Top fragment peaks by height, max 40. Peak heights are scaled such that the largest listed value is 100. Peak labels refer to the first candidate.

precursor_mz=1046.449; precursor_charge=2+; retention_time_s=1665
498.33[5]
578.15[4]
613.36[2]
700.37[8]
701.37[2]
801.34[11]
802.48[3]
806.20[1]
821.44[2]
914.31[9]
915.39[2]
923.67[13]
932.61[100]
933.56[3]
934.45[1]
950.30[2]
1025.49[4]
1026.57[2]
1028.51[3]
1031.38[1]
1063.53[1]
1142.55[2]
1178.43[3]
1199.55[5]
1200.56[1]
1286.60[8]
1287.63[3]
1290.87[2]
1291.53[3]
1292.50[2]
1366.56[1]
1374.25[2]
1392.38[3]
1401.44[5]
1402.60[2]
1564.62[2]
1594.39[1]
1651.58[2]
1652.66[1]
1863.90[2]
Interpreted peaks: y3 +C(+57.02)YR at 498.33 | y5 +SD at 700.37 | y6 +T at 801.34 | y7 +L at 914.31 | y9 +VE at 1142.55 | y10 +G at 1199.55 | y11 +S at 1286.60 | y12 +D at 1401.44 | y13 +Y at 1564.62 | y14 +S at 1651.58 | y16^2 +PD at 932.61 | b9 at 950.30 | b11 +VE at 1178.43 | b12 +L at 1291.53 | b13 +T at 1392.38 | y8-H2O at 1025.49 | y16-H2O^2 at 923.67 | b10-H2O at 1031.38 | y5 iso1 at 701.37 | y6 iso1 at 802.48 | y7 iso1 at 915.39 | y8-H2O iso1 at 1026.57 | y10 iso1 at 1200.56 | y11 iso1 at 1287.63 | b12 iso1 at 1292.50 | y12 iso1 at 1402.60 | y14 iso1 at 1652.66
Interpretation: VEPDSYDSGVELTSDC(+57.02)YR
Match confidence: 0.99
Alternative assignments: none in contention
Chemical formula: C87H130N22O36S
Theoretical neutral mass: 2090.8739 Da
Species: Anaerotignum neopropionicum
Measured neutral mass: 2090.883 Da

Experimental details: Species in the dataset: Acetobacterium wieringae and Anaerotignum neopropionicum DSM 3847. Experimental condition: strain: Acetobacterium wieringae strain JM + Anaerotignum neopropionicum DSM 3847; material: cell pellet; treatment: carbon monoxide with 20 mM acetate; medium: basal medium with 1 mM formate, 0.1 g/L yeast extract, 20 mM acetate, CO/N2/CO2 (50:30:20) headspace; time: day 15; extract: SDS lysate, in-gel trypsin digest; fraction: gel slice 2. The peptides come from proteins digested with trypsin. Mass spectrometer LTQ Orbitrap, fragmentation CID. Fragment m/z values are accurate only to about 0.5.